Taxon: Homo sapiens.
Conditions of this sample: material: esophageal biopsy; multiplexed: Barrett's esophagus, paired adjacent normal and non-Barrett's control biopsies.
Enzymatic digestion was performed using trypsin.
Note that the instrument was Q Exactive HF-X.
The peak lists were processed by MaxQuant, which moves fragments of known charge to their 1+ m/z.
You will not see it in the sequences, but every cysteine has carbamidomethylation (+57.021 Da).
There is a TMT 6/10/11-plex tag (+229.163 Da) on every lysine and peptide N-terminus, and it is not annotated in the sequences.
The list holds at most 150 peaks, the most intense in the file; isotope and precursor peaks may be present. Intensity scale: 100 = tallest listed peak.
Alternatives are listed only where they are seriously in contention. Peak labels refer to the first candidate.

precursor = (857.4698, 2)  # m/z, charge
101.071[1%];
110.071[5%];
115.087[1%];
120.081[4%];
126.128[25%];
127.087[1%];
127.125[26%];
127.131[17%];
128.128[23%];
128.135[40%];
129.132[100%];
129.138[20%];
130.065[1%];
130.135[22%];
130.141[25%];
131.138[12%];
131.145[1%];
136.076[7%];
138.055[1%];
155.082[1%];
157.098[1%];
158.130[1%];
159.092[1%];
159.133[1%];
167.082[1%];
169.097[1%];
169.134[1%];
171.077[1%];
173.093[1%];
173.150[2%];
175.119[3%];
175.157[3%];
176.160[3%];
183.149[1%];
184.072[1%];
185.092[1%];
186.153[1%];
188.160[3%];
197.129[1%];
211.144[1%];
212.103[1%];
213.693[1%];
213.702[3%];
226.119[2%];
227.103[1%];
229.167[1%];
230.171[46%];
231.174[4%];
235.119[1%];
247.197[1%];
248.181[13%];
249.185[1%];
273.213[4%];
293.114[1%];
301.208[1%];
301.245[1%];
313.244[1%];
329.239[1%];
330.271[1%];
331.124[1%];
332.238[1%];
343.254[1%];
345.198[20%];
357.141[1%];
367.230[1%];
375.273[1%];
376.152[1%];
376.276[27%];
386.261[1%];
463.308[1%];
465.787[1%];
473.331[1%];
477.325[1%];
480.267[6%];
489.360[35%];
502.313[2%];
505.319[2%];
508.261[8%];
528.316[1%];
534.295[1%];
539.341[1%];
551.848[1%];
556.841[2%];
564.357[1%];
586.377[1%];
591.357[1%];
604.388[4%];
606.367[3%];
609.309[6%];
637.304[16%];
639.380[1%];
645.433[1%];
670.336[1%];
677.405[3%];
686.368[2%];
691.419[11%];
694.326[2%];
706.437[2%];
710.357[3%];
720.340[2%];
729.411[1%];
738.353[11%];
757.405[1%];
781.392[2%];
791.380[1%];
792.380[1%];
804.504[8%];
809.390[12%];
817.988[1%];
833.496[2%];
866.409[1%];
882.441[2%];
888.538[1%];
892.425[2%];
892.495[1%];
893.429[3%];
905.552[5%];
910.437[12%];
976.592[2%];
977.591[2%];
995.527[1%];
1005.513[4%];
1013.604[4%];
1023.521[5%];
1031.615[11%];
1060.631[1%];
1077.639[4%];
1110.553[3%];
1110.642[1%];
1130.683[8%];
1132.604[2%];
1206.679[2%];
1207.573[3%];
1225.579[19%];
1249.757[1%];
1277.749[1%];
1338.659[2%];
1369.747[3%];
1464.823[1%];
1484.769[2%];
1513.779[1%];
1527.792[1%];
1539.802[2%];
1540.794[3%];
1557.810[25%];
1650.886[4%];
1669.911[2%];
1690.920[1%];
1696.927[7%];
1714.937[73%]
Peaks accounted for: {"376.276": "y1", "489.360": "y2", "604.388": "y3", "691.419": "y4", "804.504": "y5", "905.552": "y6", "976.592": "y7", "1077.639": "y8", "1206.679": "y9", "1369.747": "y10", "345.198": "b1", "508.261": "b2", "637.304": "b3", "738.353": "b4", "809.390": "b5", "910.437": "b6", "1023.521": "b7", "1110.553": "b8", "1225.579": "b9", "1338.659": "b10", "586.377": "y3-H2O", "720.340": "b4-H2O", "791.380": "b5-H2O", "892.425": "b6-H2O", "1005.513": "b7-H2O", "1207.573": "b9-H2O", "480.267": "a2", "609.309": "a3", "710.357": "a4", "781.392": "a5", "882.441": "a6", "995.527": "a7", "155.082": "int(TA-H2O)", "173.093": "int(TA)", "293.114": "int(YE)", "136.076": "Y immonium", "230.171": "cleaved tag", "126.128": "tag reporter", "127.125": "tag reporter", "127.131": "tag reporter", "128.128": "tag reporter", "128.135": "tag reporter", "129.132": "tag reporter", "129.138": "tag reporter", "130.135": "tag reporter", "130.141": "tag reporter", "131.138": "tag reporter", "131.145": "tag reporter", "231.174": "cleaved tag 13C", "977.591": "y7 13C"}
Peptide: DYETATLSDIK
P(correct): 99%
PTMs: only the fixed ones
Theoretical neutral mass: 1712.9238 Da
Precursor error: +0.7 ppm
Bonds covered: 10 of 10
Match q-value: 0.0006
Protein's organism: Homo sapiens
Neutral mass: 1712.925 Da
Stretches of unproven order: none